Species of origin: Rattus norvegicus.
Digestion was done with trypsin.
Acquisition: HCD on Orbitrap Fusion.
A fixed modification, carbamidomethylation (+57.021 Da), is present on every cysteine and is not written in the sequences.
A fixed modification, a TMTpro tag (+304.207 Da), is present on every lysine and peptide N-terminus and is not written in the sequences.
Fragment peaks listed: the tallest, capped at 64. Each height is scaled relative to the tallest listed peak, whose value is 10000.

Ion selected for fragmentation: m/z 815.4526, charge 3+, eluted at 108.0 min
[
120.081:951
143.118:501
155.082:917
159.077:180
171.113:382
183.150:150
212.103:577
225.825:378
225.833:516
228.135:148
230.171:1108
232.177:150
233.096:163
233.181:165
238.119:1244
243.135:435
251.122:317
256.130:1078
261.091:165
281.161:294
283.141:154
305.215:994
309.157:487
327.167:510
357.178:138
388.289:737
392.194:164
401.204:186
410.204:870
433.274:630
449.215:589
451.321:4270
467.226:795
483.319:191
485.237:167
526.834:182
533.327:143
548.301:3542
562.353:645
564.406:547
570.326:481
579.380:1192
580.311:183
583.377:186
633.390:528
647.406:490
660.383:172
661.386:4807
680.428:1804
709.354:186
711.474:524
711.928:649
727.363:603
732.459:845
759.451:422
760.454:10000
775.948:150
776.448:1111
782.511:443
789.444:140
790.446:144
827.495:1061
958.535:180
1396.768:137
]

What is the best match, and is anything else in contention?
QDLVPGTATGLEMFTQK
Probability correct: 99%

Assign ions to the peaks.
120.081	Imm-F
143.118	internal-GL-CO
155.082	internal-PG
159.077	internal-GT
171.113	internal-GL
233.096	internal-EM-CO
238.119	internal-PGT-H2O
243.135	internal-LE
256.130	internal-PGT
261.091	internal-EM
305.215	intact tag
327.167	internal-PGTA
401.204	internal-TGLE
433.274	b(1)
451.321	y(1)
485.237	internal-PGTATG
548.301	b(2)
562.353	y(2)-NH3
579.380	y(2)
633.390	a(3)
661.386	b(3)
680.428	y(3)
732.459	a(4)
760.454	b(4)
827.495	y(4)
958.535	y(5)

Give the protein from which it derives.
Isoform L of Band 4.1-like protein 1 (Epb41l1, Q9WTP0-2), residues 566 to 582 (not unique: other genes encoding it, 1).

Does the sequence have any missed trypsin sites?
Missed cleavages: none.